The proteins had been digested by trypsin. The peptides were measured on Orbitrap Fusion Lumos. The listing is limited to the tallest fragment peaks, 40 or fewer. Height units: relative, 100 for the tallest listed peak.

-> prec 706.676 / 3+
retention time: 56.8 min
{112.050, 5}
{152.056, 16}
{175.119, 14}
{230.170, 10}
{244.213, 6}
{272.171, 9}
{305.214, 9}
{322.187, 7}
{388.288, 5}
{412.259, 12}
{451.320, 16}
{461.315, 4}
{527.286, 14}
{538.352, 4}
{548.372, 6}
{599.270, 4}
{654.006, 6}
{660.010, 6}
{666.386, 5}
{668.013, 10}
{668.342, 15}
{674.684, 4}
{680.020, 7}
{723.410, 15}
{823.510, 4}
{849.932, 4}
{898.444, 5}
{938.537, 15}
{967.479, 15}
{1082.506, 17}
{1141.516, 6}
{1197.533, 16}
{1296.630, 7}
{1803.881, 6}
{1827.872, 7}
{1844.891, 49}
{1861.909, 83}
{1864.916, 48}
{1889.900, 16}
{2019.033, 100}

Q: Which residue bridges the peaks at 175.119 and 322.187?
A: The gap equals 147.068 and corresponds to phenylalanine (F), which has a residue mass of 147.068.

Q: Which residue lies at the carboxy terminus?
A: R (arginine).

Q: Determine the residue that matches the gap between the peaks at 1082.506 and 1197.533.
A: gap=115.027; residue=aspartate (D); residue mass=115.027

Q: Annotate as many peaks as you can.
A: 175.119 = y1, 305.214 = whole tag, 322.187 = y2, 412.259 = y4-H3PO4++, 461.315 = b1, 527.286 = y6-H3PO4++, 599.270 = b7++, 723.410 = b3, 823.510 = y4-H3PO4, 849.932 = b9-H3PO4++, 938.537 = y5-H3PO4, 967.479 = b5, 1082.506 = b6, 1197.533 = b7

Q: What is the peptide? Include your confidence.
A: (+304.21)-RFDEDDDK(+304.21)S(+79.97)FR (very high)

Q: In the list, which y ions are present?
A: y1 and y2.

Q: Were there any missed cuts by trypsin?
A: 2 missed: after R1 and K8.

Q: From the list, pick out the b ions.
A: b1, b3, b5, b6 and b7.